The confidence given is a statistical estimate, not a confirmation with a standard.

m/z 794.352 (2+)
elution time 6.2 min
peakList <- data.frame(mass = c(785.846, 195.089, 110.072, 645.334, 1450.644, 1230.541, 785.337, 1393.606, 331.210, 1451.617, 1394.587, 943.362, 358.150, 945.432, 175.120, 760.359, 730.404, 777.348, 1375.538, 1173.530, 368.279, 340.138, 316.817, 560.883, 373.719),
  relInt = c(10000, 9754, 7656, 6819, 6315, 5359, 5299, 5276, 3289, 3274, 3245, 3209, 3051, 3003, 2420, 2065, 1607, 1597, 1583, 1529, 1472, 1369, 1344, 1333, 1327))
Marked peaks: 175.120: y1 +R | 331.210: y3 +GV | 645.334: y6 +QGE | 760.359: y7 +D | 945.432: y9 +GQ | 1173.530: y11 +NN | 1230.541: y12 +G | 1393.606: y13 +Y | 1450.644: y14 +G | 195.089: b2 +HG | 358.150: b3 +Y | 943.362: b9 | 340.138: b3-H2O | 785.337: precursor-H2O 2+ | 785.846: precursor-NH3 2+ | 110.072: H immonium
Peptide: HGYGNNGQDQGEGVR, probability 99%
Modifications: none
Molecular formula: C63H94N24O25
Calculated mass: 1586.6822 Da
Explained intensity: 82%
Observed mass: 1586.689 Da
Order not fixed by the main ion series: G7-Q8, Q10-E12, G13-V14

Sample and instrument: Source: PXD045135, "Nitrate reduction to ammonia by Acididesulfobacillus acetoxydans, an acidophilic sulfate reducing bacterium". Taxon: Acididesulfobacillus acetoxydans. Conditions of this sample: strain: DSM 29876; material: cells; medium: anoxic basal medium with glycerol and yeast extract; time: mid-exponential phase; treatment: sulfate as electron acceptor (20 mM sulfate). Digestion enzyme: trypsin. The peptide ions were fragmented by HCD; the mass spectrometer was Orbitrap Exploris 480.